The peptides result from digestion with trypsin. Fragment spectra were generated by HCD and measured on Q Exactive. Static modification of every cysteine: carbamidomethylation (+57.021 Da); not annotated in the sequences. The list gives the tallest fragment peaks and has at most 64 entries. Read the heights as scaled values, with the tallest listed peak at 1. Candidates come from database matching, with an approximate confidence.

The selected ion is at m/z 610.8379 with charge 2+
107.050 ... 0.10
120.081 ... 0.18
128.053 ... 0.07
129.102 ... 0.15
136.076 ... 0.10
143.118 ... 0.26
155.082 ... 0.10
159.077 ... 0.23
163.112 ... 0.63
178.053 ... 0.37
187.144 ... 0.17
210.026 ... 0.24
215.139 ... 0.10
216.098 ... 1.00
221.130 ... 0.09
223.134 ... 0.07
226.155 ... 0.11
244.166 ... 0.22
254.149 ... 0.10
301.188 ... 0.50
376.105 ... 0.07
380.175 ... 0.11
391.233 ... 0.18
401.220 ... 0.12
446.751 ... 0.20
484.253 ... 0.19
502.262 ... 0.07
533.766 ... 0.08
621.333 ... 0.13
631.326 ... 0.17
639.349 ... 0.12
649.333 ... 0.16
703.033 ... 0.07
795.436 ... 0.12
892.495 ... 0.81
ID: TGGIPGVFTFPK
How sure: almost certain
Runners-up: nothing close
Theoretical neutral mass: 1219.6601 Da; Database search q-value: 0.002; Observed mass: 1219.661 Da; Residues whose order the peaks leave open: T1-G2, G6-V7, F8-T9, P11-K12
Fragment matches: 120.081 immonium F, 129.102 y1-H2O, 155.082 internal PG, 159.077 b2, 216.098 b3, 226.155 y2-H2O, 244.166 y2, 254.149 internal PGV, 391.233 y3, 401.220 internal PGVF, 446.751 y8++, 621.333 y5-H2O, 639.349 y5, 649.333 internal PGVFTF, 795.436 y7, 892.495 y8